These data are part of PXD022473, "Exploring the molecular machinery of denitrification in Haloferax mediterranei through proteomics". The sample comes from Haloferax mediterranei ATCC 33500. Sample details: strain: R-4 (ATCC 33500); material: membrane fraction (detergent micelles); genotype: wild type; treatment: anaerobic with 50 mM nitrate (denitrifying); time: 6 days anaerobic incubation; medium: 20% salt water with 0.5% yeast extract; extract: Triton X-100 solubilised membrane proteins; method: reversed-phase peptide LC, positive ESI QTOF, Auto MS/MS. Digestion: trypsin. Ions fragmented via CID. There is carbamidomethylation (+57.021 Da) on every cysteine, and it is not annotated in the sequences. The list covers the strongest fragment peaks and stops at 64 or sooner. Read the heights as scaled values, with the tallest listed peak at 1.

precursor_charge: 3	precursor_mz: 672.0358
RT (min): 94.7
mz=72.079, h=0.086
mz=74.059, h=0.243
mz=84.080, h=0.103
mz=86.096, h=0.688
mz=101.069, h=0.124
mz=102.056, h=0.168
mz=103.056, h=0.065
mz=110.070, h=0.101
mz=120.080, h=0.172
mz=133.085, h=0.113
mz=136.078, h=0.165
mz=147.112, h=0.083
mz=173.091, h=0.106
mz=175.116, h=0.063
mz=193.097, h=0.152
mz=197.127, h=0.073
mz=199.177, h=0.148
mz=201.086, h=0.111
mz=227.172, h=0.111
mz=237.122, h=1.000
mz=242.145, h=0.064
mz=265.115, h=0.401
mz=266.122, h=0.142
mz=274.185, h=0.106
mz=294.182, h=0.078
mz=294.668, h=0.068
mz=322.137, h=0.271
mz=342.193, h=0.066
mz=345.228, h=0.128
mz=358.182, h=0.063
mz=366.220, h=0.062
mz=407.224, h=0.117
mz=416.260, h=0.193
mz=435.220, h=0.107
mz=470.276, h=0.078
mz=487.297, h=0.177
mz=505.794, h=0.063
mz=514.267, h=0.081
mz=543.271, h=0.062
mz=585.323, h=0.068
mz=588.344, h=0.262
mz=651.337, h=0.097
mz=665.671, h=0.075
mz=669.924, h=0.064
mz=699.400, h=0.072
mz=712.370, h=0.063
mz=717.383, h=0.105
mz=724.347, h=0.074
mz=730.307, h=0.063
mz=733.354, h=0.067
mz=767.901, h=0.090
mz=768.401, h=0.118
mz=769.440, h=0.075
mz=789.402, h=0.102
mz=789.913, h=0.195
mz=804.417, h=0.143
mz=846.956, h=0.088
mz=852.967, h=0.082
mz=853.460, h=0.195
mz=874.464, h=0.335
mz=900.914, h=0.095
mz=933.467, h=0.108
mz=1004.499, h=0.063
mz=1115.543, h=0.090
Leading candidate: LLDSVGIALGAAESETAAAVR
Confidence in the match: confident
Theoretical neutral mass: 2013.0742 Da; Error: +5.6 ppm; Bond coverage: 13 of 20; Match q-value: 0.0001; Species: Haloferax mediterranei; Neutral mass: 2013.086 Da
Ions assigned: {"immonium V": 72.08, "immonium T": 74.06, "immonium L/I": 86.10, "immonium E": 102.06, "y1": 175.12, "a2": 199.18, "b2": 227.17, "y2": 274.19, "y3": 345.23, "y4": 416.26, "y5-NH3": 470.28, "y5": 487.30, "b6": 585.32, "y6": 588.34, "y7": 717.38, "b8": 769.44, "y8": 804.42, "y9": 933.47, "y10": 1004.50, "y12-NH3": 1115.54}